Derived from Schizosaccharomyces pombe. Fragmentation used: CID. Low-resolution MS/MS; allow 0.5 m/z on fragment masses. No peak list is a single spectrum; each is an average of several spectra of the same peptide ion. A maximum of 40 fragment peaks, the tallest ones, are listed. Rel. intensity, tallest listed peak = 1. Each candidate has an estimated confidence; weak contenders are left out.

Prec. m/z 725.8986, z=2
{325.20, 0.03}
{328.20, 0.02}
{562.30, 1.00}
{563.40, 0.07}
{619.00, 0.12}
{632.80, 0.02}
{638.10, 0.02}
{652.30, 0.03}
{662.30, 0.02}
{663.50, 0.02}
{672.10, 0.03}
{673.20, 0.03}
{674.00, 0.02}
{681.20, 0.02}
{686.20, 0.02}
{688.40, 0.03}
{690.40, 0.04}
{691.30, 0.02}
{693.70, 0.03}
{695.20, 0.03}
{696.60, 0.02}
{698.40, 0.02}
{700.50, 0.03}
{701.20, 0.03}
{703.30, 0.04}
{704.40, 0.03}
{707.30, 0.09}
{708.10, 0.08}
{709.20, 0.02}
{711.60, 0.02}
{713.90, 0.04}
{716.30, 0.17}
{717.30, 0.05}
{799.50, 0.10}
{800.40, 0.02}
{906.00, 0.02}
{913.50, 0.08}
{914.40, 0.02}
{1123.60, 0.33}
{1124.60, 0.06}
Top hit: DVIPINPNAEQLK
Reliability: very likely, 90%
Runners-up: nothing close
Molecular formula: C64H107N17O21 | Calculated monoisotopic mass: 1449.7827 Da | Bonds covered: 4 of 12 | Protein: Splicing factor rtf2 (rtf2, Q10154) | Residues: 152-164 | Taxon: Schizosaccharomyces pombe | Residues the ladder does not order: D1-V2, P4-I5, P7-K13
Fragment ions: b3 (328.20), y10(2+) (562.30), y11(2+) (619.00), b6 (652.30), y7 (799.50), y7 iso1 (800.40), y8 (913.50), y8 iso1 (914.40), y10 (1123.60), y10 iso1 (1124.60)